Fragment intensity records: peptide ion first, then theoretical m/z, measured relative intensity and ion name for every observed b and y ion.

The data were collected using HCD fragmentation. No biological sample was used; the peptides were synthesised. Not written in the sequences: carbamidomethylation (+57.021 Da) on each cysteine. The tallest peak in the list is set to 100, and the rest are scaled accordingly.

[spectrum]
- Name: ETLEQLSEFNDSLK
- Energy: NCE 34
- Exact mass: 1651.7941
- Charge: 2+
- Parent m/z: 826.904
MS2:
{147.113, 12%}[y1] {231.098, 19%}[b2] {260.197, 4%}[y2] {344.182, 11%}[b3] {347.229, 20%}[y3] {462.256, 10%}[y4] {473.224, 7%}[b4] {576.299, 20%}[y5] {601.283, 3%}[b5] {714.367, 3%}[b6]
{723.367, 33%}[y6] {852.410, 25%}[y7] {930.441, 1%}[b8] {939.442, 100%}[y8] {1052.526, 53%}[y9] {1180.584, 24%}[y10] {1309.627, 25%}[y11] {1422.711, 6%}[y12]

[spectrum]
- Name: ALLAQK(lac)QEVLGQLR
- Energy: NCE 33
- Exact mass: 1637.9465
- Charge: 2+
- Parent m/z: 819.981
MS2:
{175.119, 37%}[y1] {185.128, 68%}[b2] {288.203, 13%}[y2] {298.213, 52%}[b3] {369.250, 17%}[b4] {416.262, 7%}[y3] {473.283, 67%}[y4] {497.308, 7%}[b5] {571.830, 4%}[y9++] {586.367, 50%}[y5]
{685.436, 35%}[y6] {697.424, 8%}[b6] {814.478, 59%}[y7] {825.483, 4%}[b7] {942.537, 100%}[y8] {954.525, 3%}[b8] {1142.653, 96%}[y9] {1270.711, 59%}[y10] {1341.749, 57%}[y11] {1454.833, 13%}[y12]

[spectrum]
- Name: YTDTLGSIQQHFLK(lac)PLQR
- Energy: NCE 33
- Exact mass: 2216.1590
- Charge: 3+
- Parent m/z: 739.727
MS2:
{175.119, 19%}[y1] {257.161, 2%}[y4++] {265.118, 32%}[b2] {303.178, 7%}[y2] {357.219, 1%}[y5++] {380.145, 12%}[b3] {416.262, 2%}[y3] {481.193, 15%}[b4] {513.314, 100%}[y4] {555.825, 14%}[y8++]
{594.277, 3%}[b5] {619.854, 3%}[y9++] {683.883, 7%}[y10++] {713.430, 41%}[y5] {740.425, 10%}[y11++] {783.941, 15%}[y12++] {812.452, 79%}[y13++] {826.515, 49%}[y6] {868.994, 33%}[y14++] {919.518, 17%}[y15++]
{973.583, 60%}[y7] {977.031, 35%}[y16++] {1027.555, 14%}[y17++] {1110.642, 56%}[y8] {1238.700, 31%}[y9] {1366.759, 23%}[y10] {1479.843, 5%}[y11] {1566.875, 3%}[y12] {1623.897, 5%}[y13]

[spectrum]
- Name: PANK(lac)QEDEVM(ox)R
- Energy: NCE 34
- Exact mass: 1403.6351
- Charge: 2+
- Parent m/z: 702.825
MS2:
{169.097, 99%}[b2] {175.119, 66%}[y1] {283.140, 99%}[b3] {322.154, 20%}[y2] {421.223, 25%}[y3] {483.256, 74%}[b4] {550.265, 44%}[y4] {561.758, 8%}[y8++] {611.315, 20%}[b5] {618.780, 8%}[y9++]
{654.298, 4%}[y10++] {665.292, 40%}[y5] {740.357, 12%}[b6] {794.335, 97%}[y6] {855.384, 30%}[b7] {922.393, 100%}[y7] {984.427, 12%}[b8] {1083.495, 7%}[b9] {1122.510, 41%}[y8] {1236.552, 60%}[y9]
{1307.590, 45%}[y10]

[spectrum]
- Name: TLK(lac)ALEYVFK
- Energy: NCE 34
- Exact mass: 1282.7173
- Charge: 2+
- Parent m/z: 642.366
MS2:
{147.113, 100%}[y1] {215.139, 72%}[b2] {294.181, 51%}[y2] {393.250, 29%}[y3] {415.255, 35%}[b3] {535.300, 20%}[y8++] {556.313, 44%}[y4] {798.440, 46%}[y6] {869.477, 100%}[y7] {1069.593, 85%}[y8]

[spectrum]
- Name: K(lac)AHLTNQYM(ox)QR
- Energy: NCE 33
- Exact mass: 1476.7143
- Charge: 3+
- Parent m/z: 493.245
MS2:
{175.119, 54%}[y1] {303.178, 63%}[y2] {312.179, 26%}[b5++] {369.201, 34%}[b6++] {409.219, 100%}[b3] {450.213, 86%}[y3] {522.303, 40%}[b4] {613.276, 60%}[y4] {623.351, 27%}[b5] {737.394, 38%}[b6]
{741.335, 14%}[y5] {865.453, 27%}[b7]

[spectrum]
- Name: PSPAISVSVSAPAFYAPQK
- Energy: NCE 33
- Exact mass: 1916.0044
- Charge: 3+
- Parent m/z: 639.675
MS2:
{147.113, 44%}[y1] {185.092, 28%}[b2] {275.171, 12%}[y2] {282.145, 8%}[b3] {353.182, 41%}[b4] {372.224, 94%}[y3] {443.261, 28%}[y4] {461.245, 39%}[y8++] {466.266, 34%}[b5] {553.298, 36%}[b6]
{606.325, 20%}[y5] {652.366, 10%}[b7] {739.398, 22%}[b8] {753.393, 38%}[y6] {824.430, 32%}[y7] {838.467, 20%}[b9] {921.483, 100%}[y8] {992.520, 13%}[y9] {1079.552, 18%}[y10] {1164.626, 8%}[b13]

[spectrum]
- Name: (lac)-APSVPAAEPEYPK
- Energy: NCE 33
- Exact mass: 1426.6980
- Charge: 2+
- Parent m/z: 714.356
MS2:
{144.066, 2%}[b1] {147.113, 3%}[y1] {241.118, 10%}[b2] {244.166, 13%}[y2] {328.150, 12%}[b3] {407.229, 8%}[y3] {427.219, 1%}[b4] {501.251, 9%}[y9++] {536.271, 1%}[y4] {633.324, 36%}[y5]
{666.346, 2%}[b7] {762.367, 3%}[y6] {833.404, 8%}[y7] {904.441, 6%}[y8] {1001.494, 100%}[y9] {1100.562, 2%}[y10] {1187.594, 3%}[y11]

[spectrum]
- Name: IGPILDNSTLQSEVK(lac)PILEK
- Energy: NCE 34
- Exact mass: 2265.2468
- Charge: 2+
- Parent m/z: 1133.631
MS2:
{147.113, 9%}[y1] {268.166, 28%}[b3] {276.155, 9%}[y2] {381.250, 17%}[b4] {389.239, 25%}[y3] {494.334, 4%}[b5] {502.324, 4%}[y4] {599.376, 100%}[y5] {609.361, 5%}[b6] {678.393, 3%}[y11++]
{799.492, 27%}[y6] {810.436, 2%}[b8] {898.561, 8%}[y7] {911.483, 1%}[b9] {1024.567, 2%}[b10] {1027.603, 4%}[y8] {1114.635, 16%}[y9] {1152.626, 1%}[b11] {1242.694, 9%}[y10] {1355.778, 7%}[y11]
{1368.701, 2%}[b13] {1456.826, 8%}[y12] {1467.769, 3%}[b14] {1543.858, 5%}[y13] {1657.901, 5%}[y14] {1772.928, 6%}[y15] {1886.012, 2%}[y16]

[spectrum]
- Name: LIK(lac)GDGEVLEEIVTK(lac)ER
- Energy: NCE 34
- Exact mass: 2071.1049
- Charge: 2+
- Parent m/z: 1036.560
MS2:
{175.119, 29%}[y1] {227.175, 9%}[b2] {304.162, 13%}[y2] {427.292, 19%}[b3] {484.313, 4%}[b4] {504.278, 12%}[y3] {599.340, 6%}[b5] {605.325, 42%}[y4] {704.394, 35%}[y5] {785.404, 6%}[b7]
{817.478, 29%}[y6] {884.472, 6%}[b8] {946.520, 42%}[y7] {1075.563, 61%}[y8] {1188.647, 100%}[y9] {1287.715, 52%}[y10] {1416.758, 15%}[y11] {1473.780, 51%}[y12] {1588.807, 21%}[y13] {1645.828, 75%}[y14]
{1845.944, 14%}[y15]

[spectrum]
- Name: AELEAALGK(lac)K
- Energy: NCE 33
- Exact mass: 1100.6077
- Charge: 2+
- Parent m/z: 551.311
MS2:
{147.113, 20%}[y1] {201.087, 98%}[b2] {314.171, 28%}[b3] {330.208, 2%}[y6++] {347.229, 21%}[y2] {404.250, 57%}[y3] {443.214, 5%}[b4] {451.271, 2%}[y8++] {514.251, 4%}[b5] {517.334, 42%}[y4]
{585.288, 3%}[b6] {588.372, 47%}[y5] {659.409, 100%}[y6] {788.451, 77%}[y7] {901.535, 65%}[y8] {1030.578, 3%}[y9]